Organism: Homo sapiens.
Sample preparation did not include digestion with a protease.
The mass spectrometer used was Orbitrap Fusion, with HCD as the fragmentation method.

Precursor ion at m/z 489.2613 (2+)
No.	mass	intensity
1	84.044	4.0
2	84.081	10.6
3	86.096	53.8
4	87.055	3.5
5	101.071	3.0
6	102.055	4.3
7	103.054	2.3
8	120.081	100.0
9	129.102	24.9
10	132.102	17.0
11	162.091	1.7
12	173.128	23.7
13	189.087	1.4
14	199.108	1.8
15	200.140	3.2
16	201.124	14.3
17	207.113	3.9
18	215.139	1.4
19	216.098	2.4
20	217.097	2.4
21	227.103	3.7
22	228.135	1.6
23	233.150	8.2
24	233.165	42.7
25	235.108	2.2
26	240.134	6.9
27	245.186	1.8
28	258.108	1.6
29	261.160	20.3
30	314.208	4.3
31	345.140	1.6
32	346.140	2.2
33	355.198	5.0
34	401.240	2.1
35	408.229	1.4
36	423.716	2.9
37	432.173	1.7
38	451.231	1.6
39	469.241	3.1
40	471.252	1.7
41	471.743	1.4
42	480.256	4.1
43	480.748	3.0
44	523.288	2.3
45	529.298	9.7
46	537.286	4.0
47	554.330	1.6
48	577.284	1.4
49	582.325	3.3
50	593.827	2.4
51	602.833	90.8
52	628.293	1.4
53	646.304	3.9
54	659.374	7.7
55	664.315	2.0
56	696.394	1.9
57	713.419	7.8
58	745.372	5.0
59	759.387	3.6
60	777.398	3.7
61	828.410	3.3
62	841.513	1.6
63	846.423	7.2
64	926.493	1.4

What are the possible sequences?
SLLSSQETL - secure

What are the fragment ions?
m/z 132.102: y1
m/z 233.150: y2
m/z 577.284: y5
m/z 664.315: y6
m/z 777.398: y7
m/z 201.124: b2
m/z 314.208: b3
m/z 401.240: b4
m/z 745.372: b7
m/z 846.423: b8
m/z 215.139: y2-H2O
m/z 646.304: y6-H2O
m/z 759.387: y7-H2O
m/z 828.410: b8-H2O
m/z 173.128: a2
m/z 480.256: parent-H2O 2+
m/z 480.748: parent-NH3 2+
m/z 345.140: internal-SQE
m/z 432.173: internal-SSQE
m/z 84.044: imm. E-H2O
m/z 86.096: imm. L/I
m/z 101.071: imm. Q
m/z 102.055: imm. E

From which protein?
TBC1 domain family member 4 (TBC1D4, O60343), residues 1122 to 1130.